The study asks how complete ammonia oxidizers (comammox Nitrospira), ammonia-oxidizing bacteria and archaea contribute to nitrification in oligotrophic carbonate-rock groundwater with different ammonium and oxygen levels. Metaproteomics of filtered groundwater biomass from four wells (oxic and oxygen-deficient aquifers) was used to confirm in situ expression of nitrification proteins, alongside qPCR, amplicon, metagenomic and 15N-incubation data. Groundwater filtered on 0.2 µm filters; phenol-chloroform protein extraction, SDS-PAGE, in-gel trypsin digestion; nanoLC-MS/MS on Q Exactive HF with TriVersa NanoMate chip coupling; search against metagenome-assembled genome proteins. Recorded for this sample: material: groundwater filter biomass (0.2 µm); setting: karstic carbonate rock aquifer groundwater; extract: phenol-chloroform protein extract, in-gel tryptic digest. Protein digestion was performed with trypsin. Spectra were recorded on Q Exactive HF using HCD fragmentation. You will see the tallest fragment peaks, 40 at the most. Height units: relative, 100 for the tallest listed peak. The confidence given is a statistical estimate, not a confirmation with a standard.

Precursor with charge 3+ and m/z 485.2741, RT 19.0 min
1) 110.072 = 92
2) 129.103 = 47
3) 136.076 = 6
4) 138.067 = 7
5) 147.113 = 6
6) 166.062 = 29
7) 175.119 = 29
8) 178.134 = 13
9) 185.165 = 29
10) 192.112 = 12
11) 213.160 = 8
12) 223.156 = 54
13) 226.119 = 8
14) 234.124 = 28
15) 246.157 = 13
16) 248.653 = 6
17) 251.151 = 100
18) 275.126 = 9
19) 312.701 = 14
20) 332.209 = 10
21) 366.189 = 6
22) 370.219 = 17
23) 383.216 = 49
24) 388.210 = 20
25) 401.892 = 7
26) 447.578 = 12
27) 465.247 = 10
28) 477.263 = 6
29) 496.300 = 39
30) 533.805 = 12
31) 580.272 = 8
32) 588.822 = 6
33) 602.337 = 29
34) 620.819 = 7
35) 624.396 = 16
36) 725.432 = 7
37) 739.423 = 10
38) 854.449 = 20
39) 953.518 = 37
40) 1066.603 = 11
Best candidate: LHHLVDEKVHAR
P(correct): 99%
Mods: none
Formula: C64H104N22O17
Calculated monoisotopic mass: 1452.7950 Da
Intensity explained: 70%
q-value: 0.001
Observed mass: 1452.800 Da
Stretches of unproven order: E7-V9
Interpreted peaks:
- imm. H, 110.072
- y1, 175.119
- internal LV-CO, 185.165
- y3++, 192.112
- internal LV, 213.160
- a2, 223.156
- y2, 246.157
- b2, 251.151
- internal HH, 275.126
- y3-NH3, 366.189
- y6++, 370.219
- y3, 383.216
- b3, 388.210
- y10+++, 401.892
- y11+++, 447.578
- internal HLVD, 465.247
- y8++, 477.263
- y9++, 533.805
- y10++, 602.337
- y6, 739.423
- y7, 854.449
- y8, 953.518
- y9, 1066.603